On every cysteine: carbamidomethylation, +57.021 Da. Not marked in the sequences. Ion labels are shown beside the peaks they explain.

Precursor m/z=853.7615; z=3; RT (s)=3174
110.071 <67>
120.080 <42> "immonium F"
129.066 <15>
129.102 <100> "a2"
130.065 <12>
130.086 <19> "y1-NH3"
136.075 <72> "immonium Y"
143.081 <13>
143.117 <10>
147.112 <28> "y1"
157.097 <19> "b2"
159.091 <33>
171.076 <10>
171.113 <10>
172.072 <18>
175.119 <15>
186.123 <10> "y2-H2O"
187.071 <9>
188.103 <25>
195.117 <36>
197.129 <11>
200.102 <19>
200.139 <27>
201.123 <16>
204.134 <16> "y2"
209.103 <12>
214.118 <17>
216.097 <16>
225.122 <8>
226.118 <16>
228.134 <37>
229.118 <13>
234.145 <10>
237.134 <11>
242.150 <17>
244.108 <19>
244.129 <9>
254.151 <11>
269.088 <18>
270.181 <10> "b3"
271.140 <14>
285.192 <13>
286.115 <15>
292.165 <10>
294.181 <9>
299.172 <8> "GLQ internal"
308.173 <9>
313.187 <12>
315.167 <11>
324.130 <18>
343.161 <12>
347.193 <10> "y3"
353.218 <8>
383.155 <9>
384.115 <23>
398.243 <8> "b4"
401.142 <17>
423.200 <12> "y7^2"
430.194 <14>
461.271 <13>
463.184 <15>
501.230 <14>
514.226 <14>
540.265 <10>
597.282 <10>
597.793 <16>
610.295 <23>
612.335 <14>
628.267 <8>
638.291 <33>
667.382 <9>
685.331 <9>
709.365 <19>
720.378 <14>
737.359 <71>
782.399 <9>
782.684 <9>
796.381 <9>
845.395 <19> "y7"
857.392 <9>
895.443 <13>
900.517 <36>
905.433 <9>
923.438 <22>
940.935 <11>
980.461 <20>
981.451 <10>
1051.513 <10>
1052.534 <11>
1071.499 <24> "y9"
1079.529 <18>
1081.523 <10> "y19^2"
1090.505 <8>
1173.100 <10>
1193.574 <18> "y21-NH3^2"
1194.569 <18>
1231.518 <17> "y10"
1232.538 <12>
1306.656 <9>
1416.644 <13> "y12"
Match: VGLQGIIDAYLGKCPESFTYE(me)GK (speculative); alternatively VGLQGIIDAYLGKCPE(me)SFTYEGK (speculative)
Measured neutral mass: 2558.263 Da

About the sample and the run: Sample organism: Prevotella intermedia ATCC 25611 = DSM 20706. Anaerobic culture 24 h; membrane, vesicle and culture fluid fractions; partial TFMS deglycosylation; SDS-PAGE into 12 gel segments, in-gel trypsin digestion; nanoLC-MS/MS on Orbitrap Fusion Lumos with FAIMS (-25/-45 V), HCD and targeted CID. The sample: strain: ATCC 25611; medium: brain-heart infusion and tryptic soy broth with hemin, vitamin K and cysteine; time: 24 h growth. Enzymatic digestion was performed using trypsin. Note that the instrument was Orbitrap Fusion Lumos.